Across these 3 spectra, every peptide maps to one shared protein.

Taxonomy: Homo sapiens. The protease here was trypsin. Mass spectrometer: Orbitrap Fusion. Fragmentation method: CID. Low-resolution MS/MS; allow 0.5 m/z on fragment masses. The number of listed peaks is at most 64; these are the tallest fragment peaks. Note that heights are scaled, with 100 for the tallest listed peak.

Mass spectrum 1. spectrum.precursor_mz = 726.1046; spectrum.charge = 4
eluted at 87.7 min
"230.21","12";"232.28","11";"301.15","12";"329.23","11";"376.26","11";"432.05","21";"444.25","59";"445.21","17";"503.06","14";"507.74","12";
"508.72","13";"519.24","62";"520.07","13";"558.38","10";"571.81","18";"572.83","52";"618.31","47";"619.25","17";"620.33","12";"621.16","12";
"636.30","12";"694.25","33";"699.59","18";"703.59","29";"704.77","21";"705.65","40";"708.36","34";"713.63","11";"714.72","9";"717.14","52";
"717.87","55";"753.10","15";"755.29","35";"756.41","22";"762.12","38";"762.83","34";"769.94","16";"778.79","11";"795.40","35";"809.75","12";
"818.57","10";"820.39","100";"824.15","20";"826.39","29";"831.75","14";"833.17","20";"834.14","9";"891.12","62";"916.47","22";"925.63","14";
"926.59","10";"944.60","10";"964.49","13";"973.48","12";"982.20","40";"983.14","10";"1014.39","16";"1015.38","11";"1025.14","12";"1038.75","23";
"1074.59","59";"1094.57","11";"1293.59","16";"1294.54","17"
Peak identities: 329.23 = b1; 432.05 = y4; 444.25 = b2; 445.21 = b2 M+1; 519.24 = y5; 520.07 = y5 M+1; 618.31 = y6; 619.25 = y6 M+1; 708.36 = b5-H2O; 717.87 = b11^2; 755.29 = y7; 756.41 = y7 M+1; 762.83 = y15^2; 795.40 = b20^3; 820.39 = y23^3; 826.39 = y8; 891.12 = b23^3; 916.47 = b15-H2O^2; 925.63 = b15^2; 944.60 = y18^2; 982.20 = b16^2; 1014.39 = b7; 1015.38 = b7 M+1; 1038.75 = b17^2; 1094.57 = b8-NH3
Putative peptide: [TMT6plex]-VDPQGQC[Carbamidomethyl]PEHGAC[Carbamidomethyl]PSLLAHVSAEGR (99%)

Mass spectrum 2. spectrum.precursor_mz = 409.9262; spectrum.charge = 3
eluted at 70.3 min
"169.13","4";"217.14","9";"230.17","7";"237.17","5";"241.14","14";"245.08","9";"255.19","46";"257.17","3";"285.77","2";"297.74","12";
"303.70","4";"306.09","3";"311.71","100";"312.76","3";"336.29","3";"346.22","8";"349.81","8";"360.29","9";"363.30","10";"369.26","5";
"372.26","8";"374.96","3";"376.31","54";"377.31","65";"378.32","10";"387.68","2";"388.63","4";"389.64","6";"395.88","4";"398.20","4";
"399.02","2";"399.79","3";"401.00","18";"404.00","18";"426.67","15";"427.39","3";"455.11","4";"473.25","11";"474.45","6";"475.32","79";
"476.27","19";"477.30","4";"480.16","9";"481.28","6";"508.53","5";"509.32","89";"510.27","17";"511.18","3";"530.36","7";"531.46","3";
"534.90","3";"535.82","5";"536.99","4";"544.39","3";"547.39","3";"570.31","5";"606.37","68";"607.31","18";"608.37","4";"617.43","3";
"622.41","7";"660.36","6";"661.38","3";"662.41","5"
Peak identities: 255.19 = b3^2; 311.71 = b4^2; 360.29 = y4^2; 372.26 = b2; 376.31 = y1; 377.31 = b5^2; 404.00 = precursor-H2O^3; 426.67 = b6^2; 475.32 = y2; 476.27 = y2 M+1; 509.32 = b3; 510.27 = b3 M+1; 606.37 = y3; 607.31 = y3 M+1; 622.41 = b4
Putative peptide: [TMT6plex]-AAHIMVK[TMT6plex] (98%)

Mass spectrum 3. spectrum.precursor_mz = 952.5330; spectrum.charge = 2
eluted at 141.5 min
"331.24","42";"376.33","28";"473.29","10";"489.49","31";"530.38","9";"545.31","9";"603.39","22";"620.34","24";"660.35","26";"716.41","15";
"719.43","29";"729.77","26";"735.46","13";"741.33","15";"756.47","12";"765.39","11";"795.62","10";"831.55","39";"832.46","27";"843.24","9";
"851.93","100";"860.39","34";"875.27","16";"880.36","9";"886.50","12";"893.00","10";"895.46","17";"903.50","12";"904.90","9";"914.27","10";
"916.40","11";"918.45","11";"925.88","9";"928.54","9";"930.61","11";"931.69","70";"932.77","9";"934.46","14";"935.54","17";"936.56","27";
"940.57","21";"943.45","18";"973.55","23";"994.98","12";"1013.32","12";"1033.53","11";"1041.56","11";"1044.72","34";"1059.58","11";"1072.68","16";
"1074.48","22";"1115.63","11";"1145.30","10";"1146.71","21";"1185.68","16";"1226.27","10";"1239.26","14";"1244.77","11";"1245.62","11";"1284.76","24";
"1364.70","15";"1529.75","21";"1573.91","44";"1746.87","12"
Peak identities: 331.24 = y3; 376.33 = a2; 473.29 = b3-H2O; 620.34 = b4; 660.35 = y6; 719.43 = b5; 832.46 = b6; 860.39 = y8; 903.50 = a7; 931.69 = b7; 932.77 = b7 M+1; 943.45 = precursor-H2O^2; 973.55 = y9; 1044.72 = b8; 1072.68 = y10; 1115.63 = b9; 1185.68 = y11; 1244.77 = b10; 1284.76 = y12; 1573.91 = b13
Putative peptide: [TMT6plex]-SSSEVLVLAETLDGVR (99%)

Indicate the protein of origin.
3'-5' exoribonuclease HELZ2 (HELZ2, Q9BYK8).